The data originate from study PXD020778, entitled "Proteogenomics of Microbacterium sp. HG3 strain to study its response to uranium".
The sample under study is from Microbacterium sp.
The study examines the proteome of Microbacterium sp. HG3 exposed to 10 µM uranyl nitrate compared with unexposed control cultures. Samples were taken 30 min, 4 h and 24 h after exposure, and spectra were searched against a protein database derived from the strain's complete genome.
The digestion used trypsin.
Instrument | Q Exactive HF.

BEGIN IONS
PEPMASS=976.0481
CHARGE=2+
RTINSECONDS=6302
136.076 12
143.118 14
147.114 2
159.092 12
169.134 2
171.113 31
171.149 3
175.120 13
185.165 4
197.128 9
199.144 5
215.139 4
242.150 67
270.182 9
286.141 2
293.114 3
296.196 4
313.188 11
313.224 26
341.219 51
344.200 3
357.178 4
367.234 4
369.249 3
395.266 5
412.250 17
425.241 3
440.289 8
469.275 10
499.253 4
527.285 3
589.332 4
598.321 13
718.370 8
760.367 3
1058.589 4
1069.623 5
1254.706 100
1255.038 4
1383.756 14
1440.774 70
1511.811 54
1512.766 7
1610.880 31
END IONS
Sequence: VAAVVAGEPVNLIETLAER
ID confidence: 0.99
Formula: C86H147N23O28
Matched intensity: 80%
Cleavages seen: 11 of 18
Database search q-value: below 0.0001
Measured neutral mass: 1950.082 Da
Identified fragments: y1 at 175.12, y5 at 589.33, y6 at 718.37, y9 at 1058.59, y11 at 1254.71, y12 at 1383.76, y13 at 1440.77, y14 at 1511.81, y15 at 1610.88, b2 at 171.11, b3 at 242.15, b4 at 341.22, b5 at 440.29, a2 at 143.12, a4 at 313.22, internal-PV-CO at 169.13, internal-VV-CO at 171.15, internal-PV at 197.13, internal-VV at 199.14, internal-TL at 215.14, internal-AVV at 270.18, internal-VAGE at 357.18